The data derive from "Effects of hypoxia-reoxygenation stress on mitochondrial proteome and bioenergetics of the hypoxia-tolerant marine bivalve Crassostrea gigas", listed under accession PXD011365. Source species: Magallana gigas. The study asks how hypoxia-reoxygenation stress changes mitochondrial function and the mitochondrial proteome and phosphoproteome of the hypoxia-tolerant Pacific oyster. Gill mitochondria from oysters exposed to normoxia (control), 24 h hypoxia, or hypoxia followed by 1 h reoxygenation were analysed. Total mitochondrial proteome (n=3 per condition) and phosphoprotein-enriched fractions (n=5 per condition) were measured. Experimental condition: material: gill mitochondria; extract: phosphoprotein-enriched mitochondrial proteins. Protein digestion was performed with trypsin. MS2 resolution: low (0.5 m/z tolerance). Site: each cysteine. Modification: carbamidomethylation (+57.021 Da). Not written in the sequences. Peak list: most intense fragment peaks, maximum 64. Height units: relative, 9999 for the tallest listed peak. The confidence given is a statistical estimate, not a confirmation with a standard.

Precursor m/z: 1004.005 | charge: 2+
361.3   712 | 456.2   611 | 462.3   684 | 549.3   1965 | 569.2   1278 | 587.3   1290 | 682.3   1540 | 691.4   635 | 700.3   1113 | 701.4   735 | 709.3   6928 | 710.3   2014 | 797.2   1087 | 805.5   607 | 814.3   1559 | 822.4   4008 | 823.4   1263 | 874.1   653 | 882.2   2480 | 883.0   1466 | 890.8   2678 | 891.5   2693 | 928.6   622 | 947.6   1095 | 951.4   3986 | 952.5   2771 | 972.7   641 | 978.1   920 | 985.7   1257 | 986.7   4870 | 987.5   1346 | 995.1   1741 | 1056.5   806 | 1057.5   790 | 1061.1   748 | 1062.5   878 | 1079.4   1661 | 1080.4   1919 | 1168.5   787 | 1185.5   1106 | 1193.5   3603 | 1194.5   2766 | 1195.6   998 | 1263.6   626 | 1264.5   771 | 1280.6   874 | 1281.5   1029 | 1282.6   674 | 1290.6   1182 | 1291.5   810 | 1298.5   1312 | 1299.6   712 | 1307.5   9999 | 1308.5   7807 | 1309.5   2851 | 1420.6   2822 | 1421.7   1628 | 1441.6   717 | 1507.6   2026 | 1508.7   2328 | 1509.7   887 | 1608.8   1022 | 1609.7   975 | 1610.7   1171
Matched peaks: {"y3": 361.3, "y4": 462.3, "y5": 549.3, "b6-H2O": 569.2, "b6": 587.3, "b7-H2O": 682.3, "y6-H2O": 691.4, "b7": 700.3, "y6": 709.3, "y6 isotope": 710.3, "b8-NH3": 797.2, "b8": 814.3, "y7": 822.4, "y7 isotope": 823.4, "y16²⁺": 890.8, "b9": 928.6, "y17²⁺": 947.6, "y8": 951.4, "y8 isotope": 952.5, "p-H2O²⁺": 995.1, "b10": 1056.5, "y9-NH3": 1062.5, "y9": 1079.4, "b11-NH3": 1168.5, "b11": 1185.5, "y10": 1193.5, "y10 isotope": 1194.5, "b12-H2O": 1280.6, "b12-NH3": 1281.5, "b12-NH3 isotope": 1282.6, "y11-NH3": 1290.6, "y11-NH3 isotope": 1291.5, "b12": 1298.5, "b12 isotope": 1299.6, "y11": 1307.5, "y11 isotope": 1308.5, "y12": 1420.6, "y12 isotope": 1421.7, "b13-NH3": 1441.6, "y13": 1507.6, "y13 isotope": 1508.7, "y14": 1608.8, "y14 isotope": 1609.7}
Candidate: LLGDTSINNQEICSTITK (very strong)
Elemental formula: C83H143N23O32S | Monoisotopic mass: 2005.9990 Da | Backbone bonds with an ion: 14 of 17 | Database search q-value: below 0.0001 | Neutral mass: 2005.995 Da